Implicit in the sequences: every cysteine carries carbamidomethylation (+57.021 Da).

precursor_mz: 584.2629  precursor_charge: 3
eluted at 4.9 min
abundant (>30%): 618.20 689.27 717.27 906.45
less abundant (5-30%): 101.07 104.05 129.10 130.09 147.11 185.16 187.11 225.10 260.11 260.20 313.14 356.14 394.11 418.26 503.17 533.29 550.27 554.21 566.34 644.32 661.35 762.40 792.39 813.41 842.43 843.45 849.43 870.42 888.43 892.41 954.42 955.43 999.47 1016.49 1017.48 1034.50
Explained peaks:
y1 +K: 147.11
y2 +I: 260.20
y4 +SA: 418.26
y5 +D: 533.29
y6 +Q: 661.35
y7 +T: 762.40
y8 +S: 849.43
y9 +G: 906.45
y10 +Q: 1034.50
b2 +SH: 225.10
b3 +M: 356.14
b4 +M[Oxidation]: 503.17
b5 +D: 618.20
b6 +V: 717.27
y1-H2O: 129.10
y1-NH3: 130.09
y6-NH3: 644.32
y9-H2O: 888.43
y10-H2O: 1016.49
y10-NH3: 1017.48
a6: 689.27
internal-MM[Oxidation]D: 394.11
Imm-Q: 101.07
Imm-M: 104.05
Candidate sequences:
* SHMM[Oxidation]DVQGSTQDSAIK (confidence 90%)
* SHM[Oxidation]MDVQGSTQDSAIK (confidence 5%)
Too few site-determining ions to place the modification firmly.
Modified residues: oxidation on M4
Calculated mass: 1749.7662 Da
Cleavages seen: 13 of 15
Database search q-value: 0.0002
Residues the ladder does not order: S1-H2, S13-A14

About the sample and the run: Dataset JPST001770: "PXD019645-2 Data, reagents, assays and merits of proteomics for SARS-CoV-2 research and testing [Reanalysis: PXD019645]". The digesting enzyme was trypsin. Which instrument? Orbitrap Fusion Lumos.